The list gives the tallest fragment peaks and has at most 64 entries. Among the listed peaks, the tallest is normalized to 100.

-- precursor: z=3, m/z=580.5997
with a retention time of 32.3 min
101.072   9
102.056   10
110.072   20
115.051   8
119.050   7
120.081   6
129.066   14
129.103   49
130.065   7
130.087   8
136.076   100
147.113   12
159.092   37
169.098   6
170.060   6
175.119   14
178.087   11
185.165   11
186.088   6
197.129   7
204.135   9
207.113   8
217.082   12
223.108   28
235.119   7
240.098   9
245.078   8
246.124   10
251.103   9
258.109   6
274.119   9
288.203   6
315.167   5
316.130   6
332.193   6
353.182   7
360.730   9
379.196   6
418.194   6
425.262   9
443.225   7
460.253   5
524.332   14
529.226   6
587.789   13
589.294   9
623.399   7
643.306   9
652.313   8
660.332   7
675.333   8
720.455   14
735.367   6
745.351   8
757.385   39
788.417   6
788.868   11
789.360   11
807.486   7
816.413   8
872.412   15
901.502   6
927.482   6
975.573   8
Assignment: YSWESSKDPAEQQGK 0.99
Monoisotopic mass: 1738.7798 Da
Precursor error: -1.5 ppm
Intensity explained: 64%
Backbone bonds with an ion: 12 of 14
Protein match: Eukaryotic translation initiation factor 4 gamma 1 (EIF4G1, Q04637)
Observed mass: 1738.777 Da
Annotated peaks: imm. Q (101.072); imm. E (102.056); y1-H2O (129.103); y1-NH3 (130.087); imm. Y (136.076); y1 (147.113); imm. W (159.092); internal PA (169.098); internal QG (186.088); y2 (204.135); internal ES (217.082); a2 (223.108); internal EQ-H2O (240.098); internal SW-CO (246.124); b2 (251.103); internal EQ (258.109); internal SW (274.119); y3-NH3 (315.167); internal WE (316.130); y3 (332.193); y7++ (379.196); internal SSKD (418.194); y4-NH3 (443.225); y4 (460.253); y11++ (587.789); y5 (589.294); y6-NH3 (643.306); y12++ (652.313); y6 (660.332); y13++ (745.351); y7 (757.385); y14++ (788.868); y8 (872.412)

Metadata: This one is from Homo sapiens. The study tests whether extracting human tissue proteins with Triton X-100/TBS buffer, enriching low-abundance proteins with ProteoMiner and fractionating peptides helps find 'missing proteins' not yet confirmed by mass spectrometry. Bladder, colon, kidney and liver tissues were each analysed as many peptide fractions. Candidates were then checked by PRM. Recorded for this sample: material: kidney tissue; method: LC-MS/MS, Q Exactive HF. Fragmented using HCD.